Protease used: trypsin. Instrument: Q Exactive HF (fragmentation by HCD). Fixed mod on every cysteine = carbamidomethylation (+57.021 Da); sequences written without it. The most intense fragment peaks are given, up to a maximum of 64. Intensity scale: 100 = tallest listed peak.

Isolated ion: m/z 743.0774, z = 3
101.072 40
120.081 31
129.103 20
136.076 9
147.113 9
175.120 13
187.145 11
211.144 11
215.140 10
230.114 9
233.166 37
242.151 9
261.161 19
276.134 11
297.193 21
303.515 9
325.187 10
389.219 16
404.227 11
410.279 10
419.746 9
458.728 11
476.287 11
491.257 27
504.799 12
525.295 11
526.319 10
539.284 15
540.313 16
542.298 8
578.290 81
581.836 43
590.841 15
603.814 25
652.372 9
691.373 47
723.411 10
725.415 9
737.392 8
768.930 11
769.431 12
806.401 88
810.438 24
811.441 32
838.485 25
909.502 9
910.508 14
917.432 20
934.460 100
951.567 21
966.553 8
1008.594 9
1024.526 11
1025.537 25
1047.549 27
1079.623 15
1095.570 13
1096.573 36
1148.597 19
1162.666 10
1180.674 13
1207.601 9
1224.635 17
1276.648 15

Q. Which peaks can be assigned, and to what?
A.
  175.120 y1
  404.227 y4
  491.257 y5
  578.290 y6
  691.373 y7
  806.401 y8
  934.460 y9
  1047.549 y10
  1148.597 y11
  1276.648 y13
  211.144 b2
  410.279 b4
  838.485 b8
  419.746 b8++
  951.567 b9
  476.287 b9++
  1008.594 b10
  504.799 b10++
  1079.623 b11
  540.313 b11++
  1180.674 b12
  590.841 b12++
  768.930 b15++
  917.432 y9-NH3
  458.728 y9-H2O++
  1162.666 b12-H2O
  581.836 b12-H2O++
  737.392 prec-NH3+++
  187.145 int. TL-CO
  215.140 int. TL
  230.114 int. GAT
  233.166 int. FI-CO
  242.151 int. LQ
  261.161 int. FI
  297.193 int. PAK
  389.219 int. FIGA
  542.298 int. PSPFI
  101.072 Q immonium
  120.081 F immonium
  769.431 b15++ isotope

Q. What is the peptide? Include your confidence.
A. IPAKPSPFIGATLQDISSSAAR
Assignment confidence: confident
Other possibilities: none

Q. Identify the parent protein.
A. Trypsin-like peptidase domain-containing protein (KB449_06865, A0ABT6TEB9, Cohnella hashimotonis), residues 453 to 474.

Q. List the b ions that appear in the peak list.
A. b2, b4, b8, b9, b10, b11, b12 and b15.

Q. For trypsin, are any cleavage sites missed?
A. None present.

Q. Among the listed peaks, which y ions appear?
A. y1, y4, y5, y6, y7, y8, y9, y10, y11 and y13.